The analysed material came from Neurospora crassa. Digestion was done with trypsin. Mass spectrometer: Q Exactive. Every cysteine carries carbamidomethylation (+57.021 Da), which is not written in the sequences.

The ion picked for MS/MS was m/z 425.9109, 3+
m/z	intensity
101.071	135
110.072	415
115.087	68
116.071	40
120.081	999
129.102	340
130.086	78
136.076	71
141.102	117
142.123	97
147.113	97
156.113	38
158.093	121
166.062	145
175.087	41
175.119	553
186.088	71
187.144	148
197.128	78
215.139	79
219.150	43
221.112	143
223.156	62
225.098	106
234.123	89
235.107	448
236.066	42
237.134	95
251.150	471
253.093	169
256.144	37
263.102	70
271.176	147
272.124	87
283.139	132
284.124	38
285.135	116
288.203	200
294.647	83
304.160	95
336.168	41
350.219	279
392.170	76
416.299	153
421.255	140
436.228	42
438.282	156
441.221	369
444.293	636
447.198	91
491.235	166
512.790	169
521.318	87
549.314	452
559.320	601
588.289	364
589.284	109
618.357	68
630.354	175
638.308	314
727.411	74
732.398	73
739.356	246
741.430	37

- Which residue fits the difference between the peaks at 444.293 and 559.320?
  They sit 115.027 apart, and that matches aspartate (D) (residue mass 115.027).

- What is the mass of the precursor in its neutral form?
  The expression (m/z − 1.00728) × 3 evaluates to 1274.711 Da.

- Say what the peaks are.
  immonium Q = 101.071, immonium H = 110.072, y1-NH3 = 158.093, y1 = 175.119, a2 = 223.156, b2 = 251.150, y2-NH3 = 271.176, internal DGV = 272.124, internal PAD = 284.124, y2 = 288.203, b3 = 350.219, b4 = 421.255, b9-H2O 2+ = 436.228, y4 = 444.293, a5 = 521.318, b5 = 549.314, y5 = 559.320, y6 = 630.354, y7 = 727.411

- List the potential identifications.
  IHVAQPADGVLR (high)

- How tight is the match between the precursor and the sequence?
  Against the calculated m/z of 425.9104, the error is +1.1 ppm.